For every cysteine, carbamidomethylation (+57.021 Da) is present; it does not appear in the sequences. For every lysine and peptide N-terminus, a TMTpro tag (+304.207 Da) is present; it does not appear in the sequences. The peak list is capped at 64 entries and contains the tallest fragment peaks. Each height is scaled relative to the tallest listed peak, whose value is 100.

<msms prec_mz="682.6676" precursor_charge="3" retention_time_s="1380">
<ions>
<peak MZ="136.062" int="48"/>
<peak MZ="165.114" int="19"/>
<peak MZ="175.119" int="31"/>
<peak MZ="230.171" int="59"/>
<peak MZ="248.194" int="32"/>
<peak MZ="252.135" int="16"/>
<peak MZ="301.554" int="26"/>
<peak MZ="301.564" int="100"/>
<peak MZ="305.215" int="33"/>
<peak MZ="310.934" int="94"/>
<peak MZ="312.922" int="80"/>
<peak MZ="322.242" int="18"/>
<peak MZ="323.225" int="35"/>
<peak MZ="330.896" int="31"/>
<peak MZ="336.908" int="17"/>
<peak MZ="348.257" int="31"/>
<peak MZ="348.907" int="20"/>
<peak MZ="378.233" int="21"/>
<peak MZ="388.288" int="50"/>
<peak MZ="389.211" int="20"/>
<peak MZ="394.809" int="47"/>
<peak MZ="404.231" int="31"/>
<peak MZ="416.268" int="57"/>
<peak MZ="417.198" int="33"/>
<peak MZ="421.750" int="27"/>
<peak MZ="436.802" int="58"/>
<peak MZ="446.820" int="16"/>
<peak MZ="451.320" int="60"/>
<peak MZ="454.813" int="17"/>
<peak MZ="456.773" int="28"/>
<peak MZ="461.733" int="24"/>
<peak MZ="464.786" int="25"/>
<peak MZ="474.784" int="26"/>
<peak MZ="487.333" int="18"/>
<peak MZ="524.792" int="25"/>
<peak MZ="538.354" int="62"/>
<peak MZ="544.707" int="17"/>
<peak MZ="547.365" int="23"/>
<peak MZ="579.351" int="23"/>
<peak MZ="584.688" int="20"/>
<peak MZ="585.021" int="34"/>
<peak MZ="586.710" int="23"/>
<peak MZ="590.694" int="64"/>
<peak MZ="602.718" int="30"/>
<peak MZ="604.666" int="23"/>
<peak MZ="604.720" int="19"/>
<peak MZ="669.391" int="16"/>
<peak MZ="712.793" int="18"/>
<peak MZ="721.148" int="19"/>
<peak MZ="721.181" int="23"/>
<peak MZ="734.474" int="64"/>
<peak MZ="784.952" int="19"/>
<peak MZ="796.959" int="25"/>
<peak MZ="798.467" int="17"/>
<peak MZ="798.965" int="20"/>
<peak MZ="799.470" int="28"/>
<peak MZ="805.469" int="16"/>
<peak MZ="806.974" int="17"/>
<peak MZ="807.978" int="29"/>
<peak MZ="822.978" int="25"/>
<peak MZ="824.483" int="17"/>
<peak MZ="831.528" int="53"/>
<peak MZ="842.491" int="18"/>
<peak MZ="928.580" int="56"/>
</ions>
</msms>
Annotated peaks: y1+ 451.320, y2+ 538.354, y4+ 734.474, y5+ 831.528, y5++ 416.268, y6+ 928.580, intact tag 305.215
Sequence: S[Phospho]RS[Phospho]RS[Phospho]PPPVSK [90%]
Modifications: phosphorylation on S1, phosphorylation on S3 and phosphorylation on S5 | Elemental formula: C66[13C]14H141N20[15N]4O31P3 | Mass error: +2.5 ppm | Cleavages seen: 5 of 10 | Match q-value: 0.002 | Source protein: Serine/arginine-rich splicing factor 2 (Srsf2, Q62093) | Location: 187-197 | Neutral mass: 2044.981 Da | Order not shown by the fragments: S1-S5, P8-V9

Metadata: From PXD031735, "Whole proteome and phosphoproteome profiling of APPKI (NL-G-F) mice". The analysed material came from Mus musculus. Sample conditions: material: brain. Peptides were generated by digestion with trypsin. Tandem mass spectra were obtained on Q Exactive HF by means of HCD fragmentation.